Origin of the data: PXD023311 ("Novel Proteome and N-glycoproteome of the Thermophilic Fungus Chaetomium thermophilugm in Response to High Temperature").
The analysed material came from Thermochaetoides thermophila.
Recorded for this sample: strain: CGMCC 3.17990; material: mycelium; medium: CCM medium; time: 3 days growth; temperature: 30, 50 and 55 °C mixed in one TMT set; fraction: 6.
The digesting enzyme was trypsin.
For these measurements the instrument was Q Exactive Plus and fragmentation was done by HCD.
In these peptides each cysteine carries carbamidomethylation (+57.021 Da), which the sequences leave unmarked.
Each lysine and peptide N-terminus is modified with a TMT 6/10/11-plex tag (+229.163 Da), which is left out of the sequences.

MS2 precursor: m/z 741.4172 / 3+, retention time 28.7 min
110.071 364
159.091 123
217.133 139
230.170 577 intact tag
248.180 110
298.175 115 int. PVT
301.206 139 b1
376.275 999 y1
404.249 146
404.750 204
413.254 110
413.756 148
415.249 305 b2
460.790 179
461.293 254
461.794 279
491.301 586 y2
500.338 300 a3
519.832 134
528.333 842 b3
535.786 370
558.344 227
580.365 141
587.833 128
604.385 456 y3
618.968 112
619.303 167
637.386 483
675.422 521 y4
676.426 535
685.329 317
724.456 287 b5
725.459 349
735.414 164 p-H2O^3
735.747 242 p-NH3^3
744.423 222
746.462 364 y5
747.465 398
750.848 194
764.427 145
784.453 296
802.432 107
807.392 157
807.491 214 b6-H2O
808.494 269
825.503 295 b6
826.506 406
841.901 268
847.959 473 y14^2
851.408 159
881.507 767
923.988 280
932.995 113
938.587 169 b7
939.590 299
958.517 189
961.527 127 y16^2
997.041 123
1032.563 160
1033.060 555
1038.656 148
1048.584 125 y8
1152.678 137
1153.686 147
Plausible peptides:
1. ANIPVTLVDSSQAALDK, carrying a sodium ion in place of a proton (+21.982 Da) at an undetermined site [0.90]
From protein: 3-hydroxybutyryl-CoA dehydrogenase-like protein (CTHT_0029120, G0S824); Protein positions: 52-68